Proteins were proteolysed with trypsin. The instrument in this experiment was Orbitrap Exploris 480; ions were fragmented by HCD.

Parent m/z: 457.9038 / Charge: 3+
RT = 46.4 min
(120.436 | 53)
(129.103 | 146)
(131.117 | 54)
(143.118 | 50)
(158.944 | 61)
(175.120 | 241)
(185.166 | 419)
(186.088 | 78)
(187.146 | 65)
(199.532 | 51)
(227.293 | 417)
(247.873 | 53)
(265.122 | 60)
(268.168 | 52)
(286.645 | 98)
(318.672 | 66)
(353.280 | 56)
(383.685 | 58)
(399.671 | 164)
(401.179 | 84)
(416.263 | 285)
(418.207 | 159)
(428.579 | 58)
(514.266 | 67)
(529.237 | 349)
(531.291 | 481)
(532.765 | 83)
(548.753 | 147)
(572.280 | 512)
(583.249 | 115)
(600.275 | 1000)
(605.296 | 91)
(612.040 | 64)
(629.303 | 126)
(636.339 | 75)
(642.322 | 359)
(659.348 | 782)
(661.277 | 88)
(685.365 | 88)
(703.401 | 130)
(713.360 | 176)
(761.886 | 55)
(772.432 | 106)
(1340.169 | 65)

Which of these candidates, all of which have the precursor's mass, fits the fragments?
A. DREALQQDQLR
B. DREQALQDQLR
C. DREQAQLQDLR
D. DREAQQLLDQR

Choose B, DREQALQDQLR. Matched ions (b and y): 6 for A, 10 for B, 7 for C and 6 for D.

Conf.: very high
Matched peaks: y1 at 175.120, b4 2+ at 265.122, b3 at 401.179, y3 at 416.263, y4-NH3 at 514.266, b4 at 529.237, y4 at 531.291, a5 at 572.280, b5-NH3 at 583.249, b5 at 600.275, y5-NH3 at 642.322, y5 at 659.348, a6 at 685.365, b6 at 713.360, y6 at 772.432